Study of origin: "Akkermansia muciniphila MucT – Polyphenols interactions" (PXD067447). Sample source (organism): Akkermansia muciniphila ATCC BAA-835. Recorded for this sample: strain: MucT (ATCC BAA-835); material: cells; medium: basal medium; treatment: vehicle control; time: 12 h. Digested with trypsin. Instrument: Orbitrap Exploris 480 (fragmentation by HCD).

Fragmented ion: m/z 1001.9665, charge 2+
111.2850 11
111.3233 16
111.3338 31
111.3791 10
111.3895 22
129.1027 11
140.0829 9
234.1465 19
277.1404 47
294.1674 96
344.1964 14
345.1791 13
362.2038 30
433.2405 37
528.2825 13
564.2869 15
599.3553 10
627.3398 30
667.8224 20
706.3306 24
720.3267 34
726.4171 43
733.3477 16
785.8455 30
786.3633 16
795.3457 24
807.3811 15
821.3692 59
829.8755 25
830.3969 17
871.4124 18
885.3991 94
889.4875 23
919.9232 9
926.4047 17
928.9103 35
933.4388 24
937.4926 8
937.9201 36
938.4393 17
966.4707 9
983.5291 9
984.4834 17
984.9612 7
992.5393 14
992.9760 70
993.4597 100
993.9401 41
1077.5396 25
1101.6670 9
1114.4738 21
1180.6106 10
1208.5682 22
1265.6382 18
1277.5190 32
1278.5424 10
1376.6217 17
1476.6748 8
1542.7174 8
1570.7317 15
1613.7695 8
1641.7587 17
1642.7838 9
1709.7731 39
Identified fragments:
y2	234.1465
y3	362.2038
y4	433.2405
y5	564.2869
y7	795.3457
y8	926.4047
y11	1277.5190
y15	1709.7731
y16^2	933.4388
b2	294.1674
b4	528.2825
b5	627.3398
b6	726.4171
b7	889.4875
b9	1077.5396
b10	1208.5682
b12^2	720.3267
b13^2	785.8455
b14	1641.7587
b14^2	821.3692
b15^2	885.3991
b16^2	928.9103
y1-H2O	129.1027
y3-H2O	344.1964
y3-NH3	345.1791
b2-NH3	277.1404
b16-H2O^2	919.9232
a5	599.3553
parent-H2O^2	992.9760
parent-NH3^2	993.4597
Call: HRPHVVYGMMGC(pam)MAQSK (likely)